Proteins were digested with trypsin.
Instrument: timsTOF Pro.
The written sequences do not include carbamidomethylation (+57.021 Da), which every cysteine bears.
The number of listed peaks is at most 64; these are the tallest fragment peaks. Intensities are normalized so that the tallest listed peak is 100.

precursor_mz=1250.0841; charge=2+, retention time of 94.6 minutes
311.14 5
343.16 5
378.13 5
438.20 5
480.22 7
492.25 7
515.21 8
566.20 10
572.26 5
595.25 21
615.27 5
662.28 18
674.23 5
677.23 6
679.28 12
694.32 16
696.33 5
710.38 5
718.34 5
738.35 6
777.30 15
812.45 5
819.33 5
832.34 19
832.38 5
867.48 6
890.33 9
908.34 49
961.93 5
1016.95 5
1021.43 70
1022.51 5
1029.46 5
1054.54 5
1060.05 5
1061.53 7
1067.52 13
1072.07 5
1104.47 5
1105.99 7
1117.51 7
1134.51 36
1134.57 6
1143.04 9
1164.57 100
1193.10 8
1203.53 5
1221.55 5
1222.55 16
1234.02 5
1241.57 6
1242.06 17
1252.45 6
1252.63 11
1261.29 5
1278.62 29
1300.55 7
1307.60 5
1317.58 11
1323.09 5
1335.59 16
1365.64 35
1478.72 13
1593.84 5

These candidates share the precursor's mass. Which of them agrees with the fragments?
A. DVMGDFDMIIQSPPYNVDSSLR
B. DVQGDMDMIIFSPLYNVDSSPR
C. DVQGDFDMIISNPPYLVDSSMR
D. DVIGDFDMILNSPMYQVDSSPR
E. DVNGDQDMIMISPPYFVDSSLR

C
Matched b and y fragment ions: 1 for A, 3 for B, 18 for C, 1 for D and 1 for E.

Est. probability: 0.99
Interpreted peaks:
m/z 343.16: b3
m/z 378.13: int DFD
m/z 480.22: y4
m/z 515.21: b5
m/z 595.25: y5
m/z 662.28: b6
m/z 694.32: y6
m/z 777.30: b7
m/z 890.33: b8-H2O
m/z 908.34: b8
m/z 1021.43: b9
m/z 1067.52: y9
m/z 1134.51: b10
m/z 1143.04: y20(2+)
m/z 1164.57: y10
m/z 1203.53: b11-H2O
m/z 1221.55: b11
m/z 1241.57: p-NH3(2+)
m/z 1242.06: p-NH3(2+) M+1
m/z 1278.62: y11
m/z 1307.60: a12
m/z 1317.58: b12-H2O
m/z 1335.59: b12
m/z 1365.64: y12
m/z 1478.72: y13